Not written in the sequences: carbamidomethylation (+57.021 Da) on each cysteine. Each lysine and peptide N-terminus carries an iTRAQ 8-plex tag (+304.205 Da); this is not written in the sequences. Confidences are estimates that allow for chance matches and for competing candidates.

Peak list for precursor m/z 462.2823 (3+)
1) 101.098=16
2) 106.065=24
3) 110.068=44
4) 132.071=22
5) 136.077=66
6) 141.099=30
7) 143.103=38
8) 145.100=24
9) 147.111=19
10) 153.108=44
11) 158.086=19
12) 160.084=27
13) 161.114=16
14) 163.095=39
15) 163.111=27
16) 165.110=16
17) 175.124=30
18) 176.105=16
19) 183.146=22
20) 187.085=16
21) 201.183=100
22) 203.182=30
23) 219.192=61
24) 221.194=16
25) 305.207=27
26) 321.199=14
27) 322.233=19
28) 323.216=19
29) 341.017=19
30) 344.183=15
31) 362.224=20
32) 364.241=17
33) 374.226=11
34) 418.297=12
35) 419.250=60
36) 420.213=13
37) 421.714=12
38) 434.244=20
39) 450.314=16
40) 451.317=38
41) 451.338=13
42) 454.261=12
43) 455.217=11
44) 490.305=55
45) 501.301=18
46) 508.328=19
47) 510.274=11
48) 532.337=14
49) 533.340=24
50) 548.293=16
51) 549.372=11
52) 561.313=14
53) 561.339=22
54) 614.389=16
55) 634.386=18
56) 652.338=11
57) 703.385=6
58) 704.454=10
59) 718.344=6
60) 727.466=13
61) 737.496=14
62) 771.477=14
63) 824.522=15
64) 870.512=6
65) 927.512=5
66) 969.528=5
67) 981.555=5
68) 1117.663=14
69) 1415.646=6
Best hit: NAAPLYK
Confidence: firm
Other possibilities: none in contention
PTMs: only the fixed ones; Calculated mass: 1383.8336 Da; Error: -6.1 ppm; Precursor neutral mass: 1383.825 Da
Peak annotations: y1 at 451.32; y2 at 614.39; y3 at 727.47; y3^2+ at 364.24; y4 at 824.52; b1 at 419.25; b2 at 490.31; b3 at 561.34; b5 at 771.48; a3 at 533.34; Imm-Y at 136.08

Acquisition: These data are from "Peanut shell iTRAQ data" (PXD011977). Taxon: Arachis hypogaea. Sample details: run type: fraction series; material: shell; extract: high-pH reversed-phase peptide fraction; itraq channels: mixed treatment conditions. Peptides were produced with trypsin as the protease. The data come from TripleTOF 5600.